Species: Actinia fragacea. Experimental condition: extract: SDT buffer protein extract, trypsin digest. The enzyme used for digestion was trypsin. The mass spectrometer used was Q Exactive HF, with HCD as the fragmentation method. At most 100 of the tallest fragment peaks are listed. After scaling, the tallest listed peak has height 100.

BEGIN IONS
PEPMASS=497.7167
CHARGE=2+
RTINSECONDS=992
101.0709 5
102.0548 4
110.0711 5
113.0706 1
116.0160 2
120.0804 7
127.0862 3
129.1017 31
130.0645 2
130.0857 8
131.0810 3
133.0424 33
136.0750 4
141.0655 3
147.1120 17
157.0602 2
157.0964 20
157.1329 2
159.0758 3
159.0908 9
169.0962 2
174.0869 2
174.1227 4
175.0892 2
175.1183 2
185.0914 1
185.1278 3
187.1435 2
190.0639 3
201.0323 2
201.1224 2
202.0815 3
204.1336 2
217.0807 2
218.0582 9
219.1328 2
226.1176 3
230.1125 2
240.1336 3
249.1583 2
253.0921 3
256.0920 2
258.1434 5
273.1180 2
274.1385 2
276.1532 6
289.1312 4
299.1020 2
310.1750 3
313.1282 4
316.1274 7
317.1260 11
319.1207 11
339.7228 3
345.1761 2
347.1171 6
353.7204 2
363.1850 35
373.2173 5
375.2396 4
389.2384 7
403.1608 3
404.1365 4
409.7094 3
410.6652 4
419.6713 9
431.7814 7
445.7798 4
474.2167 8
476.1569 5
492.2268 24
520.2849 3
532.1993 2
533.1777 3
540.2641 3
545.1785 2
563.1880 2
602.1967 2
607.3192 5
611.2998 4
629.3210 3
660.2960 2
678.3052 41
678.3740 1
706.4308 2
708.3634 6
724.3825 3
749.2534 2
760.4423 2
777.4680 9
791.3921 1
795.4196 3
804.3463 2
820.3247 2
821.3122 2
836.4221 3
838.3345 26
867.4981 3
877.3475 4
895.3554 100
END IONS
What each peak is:
147.1120,y1
276.1532,y2
363.1850,y3
492.2268,y4
678.3052,y5
838.3345,y6
419.6713,y6 2+
895.3554,y7
157.0964,b2
317.1260,b3
130.0857,y1-NH3
258.1434,y2-H2O
345.1761,y3-H2O
474.2167,y4-H2O
660.2960,y5-H2O
820.3247,y6-H2O
821.3122,y6-NH3
410.6652,y6-H2O 2+
877.3475,y7-H2O
129.1017,a2
289.1312,a3
190.0639,internal GC[Carbamidomethyl]-CO
217.0807,internal ES
218.0582,internal GC[Carbamidomethyl]
316.1274,internal WE
319.1207,internal C[Carbamidomethyl]W-CO
347.1171,internal C[Carbamidomethyl]W
403.1608,internal WES
404.1365,internal GC[Carbamidomethyl]W
476.1569,internal C[Carbamidomethyl]WE
532.1993,internal WESE
533.1777,internal GC[Carbamidomethyl]WE
563.1880,internal C[Carbamidomethyl]WES
102.0548,imm(E)
133.0424,imm(C(cam))
159.0908,imm(W)
Proposed peptide: VGC[Carbamidomethyl]WESEK
Reliability: 99%
Could also be: none
Theoretical neutral mass: 993.4226 Da; Share of listed intensity explained: 71%; Bond coverage: 7 of 7; Observed mass: 993.419 Da; Termini: one end was not made by the enzyme